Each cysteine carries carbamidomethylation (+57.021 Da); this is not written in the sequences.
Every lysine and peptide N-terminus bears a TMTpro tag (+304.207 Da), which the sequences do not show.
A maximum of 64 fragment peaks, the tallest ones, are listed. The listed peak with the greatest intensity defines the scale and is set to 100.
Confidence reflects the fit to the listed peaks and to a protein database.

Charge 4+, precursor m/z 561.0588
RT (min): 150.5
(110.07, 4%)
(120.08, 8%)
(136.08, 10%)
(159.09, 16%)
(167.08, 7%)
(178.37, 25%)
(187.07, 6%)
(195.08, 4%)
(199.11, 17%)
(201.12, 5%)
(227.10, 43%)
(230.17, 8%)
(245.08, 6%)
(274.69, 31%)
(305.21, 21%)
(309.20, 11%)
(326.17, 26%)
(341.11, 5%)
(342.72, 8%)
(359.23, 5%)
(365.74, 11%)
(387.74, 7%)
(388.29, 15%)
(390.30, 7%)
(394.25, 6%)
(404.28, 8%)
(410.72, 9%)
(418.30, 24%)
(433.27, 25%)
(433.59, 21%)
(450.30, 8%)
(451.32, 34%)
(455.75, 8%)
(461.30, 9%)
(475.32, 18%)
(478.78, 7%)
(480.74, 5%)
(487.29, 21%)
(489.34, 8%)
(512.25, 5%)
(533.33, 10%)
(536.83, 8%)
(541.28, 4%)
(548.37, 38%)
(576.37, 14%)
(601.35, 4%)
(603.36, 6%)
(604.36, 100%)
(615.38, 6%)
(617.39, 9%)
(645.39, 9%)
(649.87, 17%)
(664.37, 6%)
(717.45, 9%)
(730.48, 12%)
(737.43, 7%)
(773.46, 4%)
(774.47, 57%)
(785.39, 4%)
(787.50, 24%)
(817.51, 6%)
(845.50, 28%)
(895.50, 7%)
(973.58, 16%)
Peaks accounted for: b3 (604.36); b5 (774.47); internal PE (227.10); y2 (548.37); y1 (451.32); y2++ (274.69); b6 (845.50); internal PEV (326.17); b1 (418.30); y5-H3PO4 (787.50); tag ion (305.21); y6-H3PO4++ (487.29); b2 (475.32); internal PE-CO (199.11); y9-H3PO4++ (649.87); imm. W (159.09); y6-H3PO4 (973.58); a3 (576.37); y4-H3PO4 (730.48); y3-H3PO4++ (309.20); y4-H3PO4++ (365.74); b4 (717.45); y3-H3PO4 (617.39); y7-H3PO4++ (536.83); a1 (390.30); y5-H3PO4++ (394.25); a6 (817.51); internal GE (187.07); internal PEVW (512.25); y8-H3PO4++ (601.35)
Possible identities: {"IGELGAPEVWGLS[Phospho]PK": 0.99}
Mods: phosphorylation on S13
Elemental formula: C88[13C]14H164N19[15N]4O30P
Monoisotopic mass: 2240.2103 Da
Cleavages seen: 8 of 14
Observed mass: 2240.206 Da
Order taken from the database: P7-S13

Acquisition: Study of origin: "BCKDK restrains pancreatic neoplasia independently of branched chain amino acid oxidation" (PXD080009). The material is from Mus musculus. The sample: material: pancreas tissue; extract: phosphopeptide enrichment (Fe-NTA). The enzyme used for digestion was trypsin. Instrument = Orbitrap Fusion Lumos; fragmentation = HCD.